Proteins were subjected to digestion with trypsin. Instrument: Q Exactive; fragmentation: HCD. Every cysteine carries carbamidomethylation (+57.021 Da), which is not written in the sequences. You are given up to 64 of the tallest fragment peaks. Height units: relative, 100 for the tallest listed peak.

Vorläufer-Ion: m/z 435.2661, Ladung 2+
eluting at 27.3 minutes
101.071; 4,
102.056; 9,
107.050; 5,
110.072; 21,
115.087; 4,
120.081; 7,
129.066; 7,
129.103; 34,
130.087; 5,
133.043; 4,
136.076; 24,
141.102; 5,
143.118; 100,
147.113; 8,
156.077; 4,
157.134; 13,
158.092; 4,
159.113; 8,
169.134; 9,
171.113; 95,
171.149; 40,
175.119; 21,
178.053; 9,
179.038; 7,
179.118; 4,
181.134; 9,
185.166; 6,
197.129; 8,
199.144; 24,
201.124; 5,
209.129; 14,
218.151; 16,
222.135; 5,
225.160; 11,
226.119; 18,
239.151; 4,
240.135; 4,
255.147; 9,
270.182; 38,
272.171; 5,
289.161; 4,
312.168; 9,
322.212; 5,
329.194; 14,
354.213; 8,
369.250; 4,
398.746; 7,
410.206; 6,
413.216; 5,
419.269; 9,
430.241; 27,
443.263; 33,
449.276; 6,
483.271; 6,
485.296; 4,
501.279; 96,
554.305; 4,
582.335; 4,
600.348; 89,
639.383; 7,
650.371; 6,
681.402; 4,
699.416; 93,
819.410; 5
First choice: AVVVATGPR (99%)
PTMs: none; Intensity explained: 64%; Backbone bonds with an ion: 7 of 8; Stretches of unproven order: A1-V2
Fragment matches: a2 at 143.118, y1-NH3 at 158.092, b2 at 171.113, int. VV-CO at 171.149, y1 at 175.119, int. VV at 199.144, y2-NH3 at 255.147, b3 at 270.182, y2 at 272.171, y3-NH3 at 312.168, y3 at 329.194, b4 at 369.250, y4-NH3 at 413.216, y4 at 430.241, y5-H2O at 483.271, y5 at 501.279, y6-H2O at 582.335, y6 at 600.348, y7-H2O at 681.402, y7 at 699.416